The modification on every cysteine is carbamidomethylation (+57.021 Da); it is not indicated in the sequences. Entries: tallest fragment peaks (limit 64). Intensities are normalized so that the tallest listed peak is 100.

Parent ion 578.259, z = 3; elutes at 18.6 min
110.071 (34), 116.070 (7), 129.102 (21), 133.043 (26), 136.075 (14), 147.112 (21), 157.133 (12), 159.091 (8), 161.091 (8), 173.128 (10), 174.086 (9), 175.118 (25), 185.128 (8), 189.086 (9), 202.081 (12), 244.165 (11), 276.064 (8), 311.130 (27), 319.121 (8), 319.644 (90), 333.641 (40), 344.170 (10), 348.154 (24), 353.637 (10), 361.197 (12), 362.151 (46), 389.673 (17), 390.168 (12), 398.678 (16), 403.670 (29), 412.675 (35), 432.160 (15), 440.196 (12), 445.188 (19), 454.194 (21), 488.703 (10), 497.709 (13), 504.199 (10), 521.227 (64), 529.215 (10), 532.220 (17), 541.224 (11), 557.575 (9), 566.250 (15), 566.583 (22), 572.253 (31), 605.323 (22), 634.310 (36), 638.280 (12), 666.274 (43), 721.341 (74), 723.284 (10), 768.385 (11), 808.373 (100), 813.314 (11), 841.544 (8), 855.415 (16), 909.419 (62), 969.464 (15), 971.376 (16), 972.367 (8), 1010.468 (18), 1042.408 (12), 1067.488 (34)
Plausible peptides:
- CDRPHGTTSSICWR (prob. 99%)
PTMs: only the fixed ones; Calculated mass: 1731.7570 Da; Bonds covered: 12 of 13; Protein: lysozyme (LOC116290951, A0A6P8HMR8); Protein positions: 92-105; Observed mass: 1731.755 Da; Residues whose order the peaks leave open: C1-D2
Ions assigned: 110.07 = immonium H | 133.04 = a1 | 159.09 = immonium W | 161.09 = TS-CO internal | 175.12 = y1 | 189.09 = TS internal | 276.06 = b2 | 333.64 = b5^2+ | 344.17 = y2-NH3 | 353.64 = b6-NH3^2+ | 361.20 = y2 | 362.15 = b6^2+ | 403.67 = b7-H2O^2+ | 412.68 = b7^2+ | 432.16 = b3 | 454.19 = b8-H2O^2+ | 497.71 = b9-H2O^2+ | 504.20 = y3-NH3 | 521.23 = y3 | 529.22 = b4 | 541.22 = b10-H2O^2+ | 572.25 = precursor-H2O^3+ | 634.31 = y4 | 638.28 = a5 | 666.27 = b5 | 721.34 = y5 | 808.37 = y6 | 909.42 = y7 | 1010.47 = y8 | 1067.49 = y9

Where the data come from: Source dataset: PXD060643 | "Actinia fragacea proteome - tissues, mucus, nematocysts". Organism(s): Actinia fragacea. Recorded for this sample: extract: SDT buffer protein extract, trypsin digest. Protease for the digest: trypsin. Measurements were performed with Q Exactive HF as the instrument.